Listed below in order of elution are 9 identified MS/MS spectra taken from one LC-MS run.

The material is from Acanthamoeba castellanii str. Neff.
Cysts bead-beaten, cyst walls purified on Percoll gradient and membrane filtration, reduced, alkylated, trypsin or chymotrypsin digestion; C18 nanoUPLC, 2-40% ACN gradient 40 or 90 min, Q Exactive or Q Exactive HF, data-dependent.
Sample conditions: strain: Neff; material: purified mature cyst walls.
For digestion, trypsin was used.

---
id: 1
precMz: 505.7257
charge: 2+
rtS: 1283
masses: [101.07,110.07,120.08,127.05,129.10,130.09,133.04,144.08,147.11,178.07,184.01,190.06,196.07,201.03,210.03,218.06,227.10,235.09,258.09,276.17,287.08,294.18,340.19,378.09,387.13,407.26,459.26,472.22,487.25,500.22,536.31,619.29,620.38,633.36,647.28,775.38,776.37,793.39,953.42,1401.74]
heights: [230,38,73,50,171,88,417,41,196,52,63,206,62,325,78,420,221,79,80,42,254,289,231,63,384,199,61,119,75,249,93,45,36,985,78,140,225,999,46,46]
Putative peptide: GC(cam)C(cam)PEIFK, very strong, 99%
PTMs: carbamidomethylation on C2 and carbamidomethylation on C3
Elemental formula: C43H67N11O13S2
Bond coverage: 7 of 7
Taxon: Acanthamoeba castellanii
Labelled peaks: y1 147.11 | y2 294.18 | y3 407.26 | y4 536.31 | y5 633.36 | y6 793.39 | y7 953.42 | b2 218.06 | b3 378.09 | y1-H2O 129.10 | y1-NH3 130.09 | y2-H2O 276.17 | y6-H2O 775.38 | y6-NH3 776.37 | a2 190.06 | PE internal 227.10 | C(cam)P internal 258.09 | PEI internal 340.19 | C(cam)PE internal 387.13 | PEIF internal 487.25 | C(cam)PEI internal 500.22 | immonium F 120.08 | immonium C(cam) 133.04

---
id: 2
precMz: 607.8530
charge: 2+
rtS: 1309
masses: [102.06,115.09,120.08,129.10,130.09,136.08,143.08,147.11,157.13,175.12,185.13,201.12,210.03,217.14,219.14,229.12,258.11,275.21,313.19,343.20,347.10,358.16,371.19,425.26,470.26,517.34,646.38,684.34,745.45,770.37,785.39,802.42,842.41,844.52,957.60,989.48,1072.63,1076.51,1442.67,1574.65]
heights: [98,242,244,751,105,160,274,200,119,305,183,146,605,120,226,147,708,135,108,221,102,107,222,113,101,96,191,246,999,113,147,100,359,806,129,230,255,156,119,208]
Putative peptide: AADLVVEEIKK, very strong, 99%
PTMs: none
Elemental formula: C54H95N13O18
Bond coverage: 8 of 10
Taxon: Acanthamoeba castellanii
Labelled peaks: y1 147.11 | y2 275.21 | y4 517.34 | y5 646.38 | y6 745.45 | y7 844.52 | y8 957.60 | y9 1072.63 | b2 143.08 | b3 258.11 | b4 371.19 | b5 470.26 | y1-H2O 129.10 | y1-NH3 130.09 | a2 115.09 | a4 343.20 | DL-CO internal 201.12 | DL internal 229.12 | VEE internal 358.16 | immonium E 102.06

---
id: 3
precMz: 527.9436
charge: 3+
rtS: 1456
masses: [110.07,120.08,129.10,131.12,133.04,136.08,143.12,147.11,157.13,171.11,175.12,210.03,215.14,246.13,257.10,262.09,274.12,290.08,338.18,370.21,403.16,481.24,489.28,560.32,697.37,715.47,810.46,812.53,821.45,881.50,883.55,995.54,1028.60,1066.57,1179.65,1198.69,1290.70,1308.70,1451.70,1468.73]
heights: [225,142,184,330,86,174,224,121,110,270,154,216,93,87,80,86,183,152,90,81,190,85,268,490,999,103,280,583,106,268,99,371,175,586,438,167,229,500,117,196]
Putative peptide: LC(cam)ELANALHAGSVAR, very strong, 99%
PTMs: carbamidomethylation on C2
Elemental formula: C66H112N22O21S
Bond coverage: 11 of 14
Taxon: Acanthamoeba castellanii
Labelled peaks: y1 175.12 | y5 489.28 | y6 560.32 | y7 697.37 | y8 810.46 | y9 881.50 | y10 995.54 | y11 1066.57 | y12 1179.65 | y13 1308.70 | y14 1468.73 | b2 274.12 | b3 403.16 | y13-H2O 1290.70 | y14-NH3 1451.70 | a2 246.13 | VA-CO internal 143.12 | VA internal 171.11 | C(cam)E-CO internal 262.09 | C(cam)E internal 290.08 | LANA internal 370.21 | immonium H 110.07 | immonium C(cam) 133.04

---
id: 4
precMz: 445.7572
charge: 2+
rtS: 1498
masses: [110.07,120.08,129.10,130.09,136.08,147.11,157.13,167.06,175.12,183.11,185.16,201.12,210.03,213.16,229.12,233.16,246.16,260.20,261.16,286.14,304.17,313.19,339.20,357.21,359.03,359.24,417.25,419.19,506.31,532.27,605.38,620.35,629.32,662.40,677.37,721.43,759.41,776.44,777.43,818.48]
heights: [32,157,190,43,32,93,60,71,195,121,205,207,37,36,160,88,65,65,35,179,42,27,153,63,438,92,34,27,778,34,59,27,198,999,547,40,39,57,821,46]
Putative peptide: LDGVFIAR, very strong, 99%
PTMs: none
Elemental formula: C41H67N11O11
Bond coverage: 7 of 7
Taxon: Acanthamoeba castellanii
Labelled peaks: y1 175.12 | y2 246.16 | y3 359.24 | y4 506.31 | y5 605.38 | y6 662.40 | y7 777.43 | b2 229.12 | b3 286.14 | b5 532.27 | y7-H2O 759.41 | a2 201.12 | FI-CO internal 233.16 | FI internal 261.16 | GVF internal 304.17 | GVFI internal 417.25 | DGVF internal 419.19 | immonium F 120.08

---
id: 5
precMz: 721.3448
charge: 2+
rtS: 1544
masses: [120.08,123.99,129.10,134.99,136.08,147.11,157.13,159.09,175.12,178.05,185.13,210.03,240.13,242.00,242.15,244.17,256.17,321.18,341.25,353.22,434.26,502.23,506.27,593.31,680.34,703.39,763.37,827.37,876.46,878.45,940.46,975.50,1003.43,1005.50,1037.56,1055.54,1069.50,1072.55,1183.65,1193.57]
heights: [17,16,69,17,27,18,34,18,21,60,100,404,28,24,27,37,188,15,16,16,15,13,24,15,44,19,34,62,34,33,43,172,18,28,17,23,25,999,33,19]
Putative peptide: LAGMEIM(ox)SSPSFR, very strong, 99%
PTMs: oxidation on M7
Elemental formula: C61H100N16O20S2
Bond coverage: 9 of 12
Taxon: Acanthamoeba castellanii
Labelled peaks: y1 175.12 | y4 506.27 | y5 593.31 | y6 680.34 | y7 827.37 | y8 940.46 | y9 1069.50 | b2 185.13 | b3 242.15 | b5 502.23 | y7-CH4SO 763.37 | y8-CH4SO 876.46 | y9-CH4SO 1005.50 | a2 157.13 | immonium F 120.08

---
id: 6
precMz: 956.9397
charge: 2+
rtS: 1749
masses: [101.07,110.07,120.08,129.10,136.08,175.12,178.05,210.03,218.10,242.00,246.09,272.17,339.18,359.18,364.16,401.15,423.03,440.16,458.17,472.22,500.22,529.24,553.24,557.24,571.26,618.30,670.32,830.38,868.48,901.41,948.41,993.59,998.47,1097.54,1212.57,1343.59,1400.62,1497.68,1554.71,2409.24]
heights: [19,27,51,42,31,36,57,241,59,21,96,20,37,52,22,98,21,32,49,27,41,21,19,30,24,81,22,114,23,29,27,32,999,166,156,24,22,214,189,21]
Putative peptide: NMLGPGMDVPAPDMGTGPR, very strong, 99%
PTMs: none
Elemental formula: C79H129N23O26S3
Bond coverage: 12 of 18
Taxon: Acanthamoeba castellanii
Labelled peaks: y1 175.12 | y2 272.17 | y6 618.30 | y8 830.38 | y9 901.41 | y10 998.47 | y11 1097.54 | y12 1212.57 | y14 1400.62 | y15 1497.68 | y16 1554.71 | b2 246.09 | b3 359.18 | b6-NH3 553.24 | a2 218.10 | PGMD internal 401.15 | PGMDV internal 500.22

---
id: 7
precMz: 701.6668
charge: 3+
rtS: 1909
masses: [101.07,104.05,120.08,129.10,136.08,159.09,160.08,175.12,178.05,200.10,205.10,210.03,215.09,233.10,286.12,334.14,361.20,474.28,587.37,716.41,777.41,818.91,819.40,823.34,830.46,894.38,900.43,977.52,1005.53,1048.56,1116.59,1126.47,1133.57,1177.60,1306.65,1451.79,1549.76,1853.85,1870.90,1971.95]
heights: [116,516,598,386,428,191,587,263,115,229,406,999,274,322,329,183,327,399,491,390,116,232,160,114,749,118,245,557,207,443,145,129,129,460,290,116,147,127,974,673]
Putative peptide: MTAYSDKEEAFNELLWR, very strong, 99%
PTMs: none
Elemental formula: C94H139N23O30S
Bond coverage: 14 of 16
Taxon: Acanthamoeba castellanii
Labelled peaks: y1 175.12 | y2 361.20 | y3 474.28 | y4 587.37 | y5 716.41 | y6 830.46 | y7 977.52 | y8 1048.56 | y9 1177.60 | y10 1306.65 | y12 1549.76 | y13^2 818.91 | y15 1870.90 | y16 1971.95 | b2 233.10 | b10 1126.47 | b2-H2O 215.09 | b3-H2O 286.12 | a2 205.10 | immonium M 104.05 | immonium F 120.08 | immonium Y 136.08 | immonium W 159.09

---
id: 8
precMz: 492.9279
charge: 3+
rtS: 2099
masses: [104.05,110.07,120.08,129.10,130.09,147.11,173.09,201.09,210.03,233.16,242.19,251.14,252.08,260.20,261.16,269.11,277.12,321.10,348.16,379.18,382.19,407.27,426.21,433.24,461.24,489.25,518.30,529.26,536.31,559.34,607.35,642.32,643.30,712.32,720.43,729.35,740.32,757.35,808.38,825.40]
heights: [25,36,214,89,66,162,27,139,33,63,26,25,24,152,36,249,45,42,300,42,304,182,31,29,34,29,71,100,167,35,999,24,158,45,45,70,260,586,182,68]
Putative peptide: MHLFNNIAEFLK, very strong, 99%
PTMs: none
Elemental formula: C69H105N17O17S
Bond coverage: 10 of 11
Labelled peaks: y1 147.11 | y2 260.20 | y3 407.27 | y4 536.31 | y5 607.35 | y6 720.43 | b2 269.11 | b3 382.19 | b4 529.26 | b5 643.30 | b6 757.35 | b6^2 379.18 | y1-H2O 129.10 | y1-NH3 130.09 | y2-H2O 242.19 | y4-H2O 518.30 | b6-NH3 740.32 | a6 729.35 | AE-CO internal 173.09 | AE internal 201.09 | LF-CO internal 233.16 | LF internal 261.16 | AEF internal 348.16 | IAEF internal 461.24 | LFNN internal 489.25 | immonium M 104.05 | immonium H 110.07 | immonium F 120.08

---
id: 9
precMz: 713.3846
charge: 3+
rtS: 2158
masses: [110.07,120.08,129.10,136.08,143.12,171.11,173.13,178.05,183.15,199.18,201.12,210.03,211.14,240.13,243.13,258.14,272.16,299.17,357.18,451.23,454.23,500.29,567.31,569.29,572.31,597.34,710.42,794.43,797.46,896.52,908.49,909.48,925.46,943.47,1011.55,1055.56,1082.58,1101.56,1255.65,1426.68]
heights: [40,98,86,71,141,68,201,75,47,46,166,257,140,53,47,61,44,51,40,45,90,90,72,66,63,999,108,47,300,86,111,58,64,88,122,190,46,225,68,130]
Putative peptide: SLAESVVEAGLADVSLPPNAAK, strong, 90%
PTMs: none
Elemental formula: C93H156N24O33
Bond coverage: 10 of 21
Taxon: Acanthamoeba castellanii
Labelled peaks: y5 500.29 | y6 597.34 | y6^2 299.17 | y7 710.42 | y8 797.46 | y9 896.52 | y10 1011.55 | y11 1082.58 | b2 201.12 | b3 272.16 | b10 943.47 | y1-H2O 129.10 | b6-H2O 569.29 | b10-H2O 925.46 | a2 173.13 | GL-CO internal 143.12 | GL internal 171.11 | LP-CO internal 183.15 | LP internal 211.14 | VEAG internal 357.18 | PPNAA internal 451.23